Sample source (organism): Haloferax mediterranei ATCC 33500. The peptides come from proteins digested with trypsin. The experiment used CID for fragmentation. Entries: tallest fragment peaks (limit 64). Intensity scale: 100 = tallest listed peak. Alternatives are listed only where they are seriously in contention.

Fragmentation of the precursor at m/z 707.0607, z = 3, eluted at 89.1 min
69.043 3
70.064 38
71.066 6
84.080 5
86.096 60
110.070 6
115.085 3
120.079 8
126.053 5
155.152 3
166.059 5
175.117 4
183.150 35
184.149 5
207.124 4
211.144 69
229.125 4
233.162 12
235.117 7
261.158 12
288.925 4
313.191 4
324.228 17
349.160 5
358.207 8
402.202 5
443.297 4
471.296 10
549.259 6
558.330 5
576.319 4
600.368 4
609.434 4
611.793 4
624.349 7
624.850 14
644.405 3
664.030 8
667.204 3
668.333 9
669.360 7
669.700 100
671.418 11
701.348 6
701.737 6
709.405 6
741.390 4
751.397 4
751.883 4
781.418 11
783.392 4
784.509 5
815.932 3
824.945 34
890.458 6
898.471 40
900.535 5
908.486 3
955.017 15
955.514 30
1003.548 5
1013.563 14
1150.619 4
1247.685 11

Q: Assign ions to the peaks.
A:
175.117,y1+
671.418,y6+
784.509,y7+
1013.563,y9+
1150.619,y10+
1247.685,y11+
624.349,y11++
709.405,y13++
781.418,y15++
824.945,y16++
898.471,y17++
955.017,y18++
1003.548,y19++
211.144,b2+
324.228,b3+
471.296,b4+
558.330,b5+
668.333,b13++
229.125,y2-NH3+
815.932,y16-H2O++
741.390,b8-H2O+
751.397,b15-H2O++
751.883,b15-NH3++
183.150,a2+
207.124,internal PH-CO
235.117,internal PH
261.158,internal IF
349.160,internal PHN
70.064,P immonium
86.096,L/I immonium
110.070,H immonium
120.079,F immonium
955.514,y18++ isotope

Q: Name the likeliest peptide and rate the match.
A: LPIFSGSGLPHNDLALQIAR
ID confidence: 0.99

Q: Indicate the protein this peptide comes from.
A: A-type ATP synthase subunit B (atpB, I3R1D2), residues 145 to 164.

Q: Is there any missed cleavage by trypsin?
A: None present.

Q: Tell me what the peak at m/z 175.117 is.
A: The signal at m/z 175.117 corresponds to y1+, namely the last residue (R), charge 1+.

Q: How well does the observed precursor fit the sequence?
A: Using the theoretical m/z of 707.0601, one obtains an error of +0.8 ppm.